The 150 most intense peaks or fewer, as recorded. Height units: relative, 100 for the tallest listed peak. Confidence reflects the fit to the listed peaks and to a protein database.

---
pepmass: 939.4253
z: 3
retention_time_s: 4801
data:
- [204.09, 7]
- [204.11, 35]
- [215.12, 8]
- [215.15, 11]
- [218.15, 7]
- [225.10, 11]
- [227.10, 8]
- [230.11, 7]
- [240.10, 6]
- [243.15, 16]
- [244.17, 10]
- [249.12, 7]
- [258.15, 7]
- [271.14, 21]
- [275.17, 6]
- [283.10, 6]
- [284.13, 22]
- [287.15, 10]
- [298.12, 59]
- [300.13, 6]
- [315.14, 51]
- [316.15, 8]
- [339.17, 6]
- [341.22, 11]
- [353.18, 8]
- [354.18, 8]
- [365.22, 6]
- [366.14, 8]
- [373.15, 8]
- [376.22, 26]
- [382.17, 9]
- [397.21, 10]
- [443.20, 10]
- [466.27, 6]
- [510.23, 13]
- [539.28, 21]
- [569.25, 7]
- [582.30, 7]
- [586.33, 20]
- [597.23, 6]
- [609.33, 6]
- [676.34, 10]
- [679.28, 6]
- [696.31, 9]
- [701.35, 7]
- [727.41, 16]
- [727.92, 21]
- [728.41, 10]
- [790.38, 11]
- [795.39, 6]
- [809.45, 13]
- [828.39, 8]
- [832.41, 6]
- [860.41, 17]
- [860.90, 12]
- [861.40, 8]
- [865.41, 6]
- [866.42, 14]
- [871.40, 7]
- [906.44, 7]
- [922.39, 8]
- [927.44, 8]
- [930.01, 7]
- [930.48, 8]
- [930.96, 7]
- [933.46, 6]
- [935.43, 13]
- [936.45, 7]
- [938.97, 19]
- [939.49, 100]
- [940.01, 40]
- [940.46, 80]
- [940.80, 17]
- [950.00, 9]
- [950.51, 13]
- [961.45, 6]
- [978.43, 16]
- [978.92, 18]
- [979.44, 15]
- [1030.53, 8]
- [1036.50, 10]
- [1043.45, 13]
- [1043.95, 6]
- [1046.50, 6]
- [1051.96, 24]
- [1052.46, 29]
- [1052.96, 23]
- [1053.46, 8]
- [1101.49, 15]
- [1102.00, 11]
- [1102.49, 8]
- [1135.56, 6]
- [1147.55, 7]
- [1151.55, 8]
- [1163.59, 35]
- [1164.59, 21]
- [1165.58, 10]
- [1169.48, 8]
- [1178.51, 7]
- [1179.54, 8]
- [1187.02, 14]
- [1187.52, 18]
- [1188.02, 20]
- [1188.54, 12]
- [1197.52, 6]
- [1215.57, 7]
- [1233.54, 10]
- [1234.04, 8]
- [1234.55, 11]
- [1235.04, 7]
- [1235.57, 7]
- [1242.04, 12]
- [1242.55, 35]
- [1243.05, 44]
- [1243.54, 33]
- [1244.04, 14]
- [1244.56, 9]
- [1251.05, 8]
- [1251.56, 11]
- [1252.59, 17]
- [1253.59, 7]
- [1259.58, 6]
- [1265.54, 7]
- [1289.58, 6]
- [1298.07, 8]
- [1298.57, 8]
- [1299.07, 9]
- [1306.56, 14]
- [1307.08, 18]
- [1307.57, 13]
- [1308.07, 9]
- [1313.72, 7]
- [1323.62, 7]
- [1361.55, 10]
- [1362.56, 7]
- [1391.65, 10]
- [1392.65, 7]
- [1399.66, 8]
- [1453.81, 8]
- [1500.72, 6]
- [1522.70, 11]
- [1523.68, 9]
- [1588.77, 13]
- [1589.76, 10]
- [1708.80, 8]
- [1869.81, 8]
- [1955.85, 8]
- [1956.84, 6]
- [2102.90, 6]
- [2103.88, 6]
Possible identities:
1. WQEGNVFSC(cam)SVMHE(me)ALHNHYTQK (confidence 0.35)
Fragment annotation: [(298.12, "b2-NH3"), (315.14, "b2"), (1243.05, "y21-H2O 2+ isotope"), (1242.55, "y21-H2O 2+"), (1243.54, "y21-H2O 2+ 2nd isotope"), (1052.46, "y17 2+ isotope"), (376.22, "y3"), (1051.96, "y17 2+"), (1052.96, "y17 2+ 2nd isotope"), (539.28, "y4"), (1188.02, "y20 2+ 2nd isotope"), (1187.52, "y20 2+ isotope"), (978.43, "y16 2+"), (1101.49, "y18 2+"), (1244.04, "y21-H2O 2+ 3rd isotope"), (1306.56, "y22-H2O 2+"), (1187.02, "y20 2+"), (1043.45, "y17-NH3 2+"), (1188.54, "y20 2+ 3rd isotope"), (790.38, "y6"), (1102.00, "y18 2+ isotope"), (1522.70, "y12"), (287.15, "a2"), (676.34, "y5"), (1391.65, "y11"), (696.31, "b6-H2O"), (927.44, "y7"), (1102.49, "y18 2+ 2nd isotope"), (316.15, "b2 isotope"), (1955.85, "y16"), (1053.46, "y17 2+ 3rd isotope"), (1708.80, "y14"), (258.15, "y2-NH3"), (1178.51, "y20-NH3 2+"), (1392.65, "y11 isotope"), (2102.90, "y17"), (1956.84, "y16 isotope"), (275.17, "y2"), (1043.95, "y17-NH3 2+ isotope"), (597.23, "b5-H2O")]

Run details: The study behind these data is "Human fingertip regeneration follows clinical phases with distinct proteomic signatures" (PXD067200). The sample analysed here came from Homo sapiens. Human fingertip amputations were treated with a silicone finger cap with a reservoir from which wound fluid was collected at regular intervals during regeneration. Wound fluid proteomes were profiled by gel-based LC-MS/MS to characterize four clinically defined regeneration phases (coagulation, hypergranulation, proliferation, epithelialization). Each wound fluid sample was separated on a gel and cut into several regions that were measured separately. The sample: material: wound fluid; clinical group: fingertip amputation wound; treatment: silicone finger cap. Proteins were subjected to digestion with trypsin. Which instrument? Q Exactive HF.